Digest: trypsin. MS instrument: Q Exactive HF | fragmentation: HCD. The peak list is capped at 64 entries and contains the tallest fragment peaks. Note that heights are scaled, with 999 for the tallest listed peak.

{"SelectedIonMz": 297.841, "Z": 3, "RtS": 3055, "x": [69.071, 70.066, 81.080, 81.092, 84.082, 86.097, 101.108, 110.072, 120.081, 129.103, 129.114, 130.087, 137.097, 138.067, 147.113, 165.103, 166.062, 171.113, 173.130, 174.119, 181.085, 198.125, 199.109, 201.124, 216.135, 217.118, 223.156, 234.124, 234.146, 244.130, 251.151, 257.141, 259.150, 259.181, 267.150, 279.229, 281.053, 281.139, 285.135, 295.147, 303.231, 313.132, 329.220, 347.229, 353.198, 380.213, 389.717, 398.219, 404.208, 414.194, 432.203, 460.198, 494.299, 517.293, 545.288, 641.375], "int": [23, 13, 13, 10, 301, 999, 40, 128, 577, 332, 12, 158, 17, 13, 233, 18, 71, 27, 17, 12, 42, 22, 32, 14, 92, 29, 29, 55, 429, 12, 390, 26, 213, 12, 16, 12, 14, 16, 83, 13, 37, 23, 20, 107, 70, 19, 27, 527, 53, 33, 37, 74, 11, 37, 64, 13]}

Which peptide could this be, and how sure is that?
IHFFLSK
Match probability: 0.99

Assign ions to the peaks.
86.10 immonium L/I, 120.08 immonium F, 398.22 b3, 234.15 y2, 251.15 b2, 129.10 y1-H2O, 84.08 immonium K-NH3, 147.11 y1, 130.09 y1-NH3, 110.07 immonium H, 347.23 y3, 216.14 y2-H2O, 285.14 int(HF), 545.29 b4, 101.11 immonium K, 432.20 int(HFF), 517.29 a4, 217.12 y2-NH3, 223.16 a2, 389.72 y6++, 257.14 int(HF-CO), 329.22 y3-H2O, 380.21 b3-H2O, 173.13 int(LS-CO), 267.15 int(FF-CO), 201.12 int(LS), 295.15 int(FF), 174.12 y3++, 494.30 y4

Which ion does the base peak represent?
m/z 86.097 corresponds to immonium L/I, i.e. the immonium ion of leucine or isoleucine.

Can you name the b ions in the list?
b2, b3 and b4.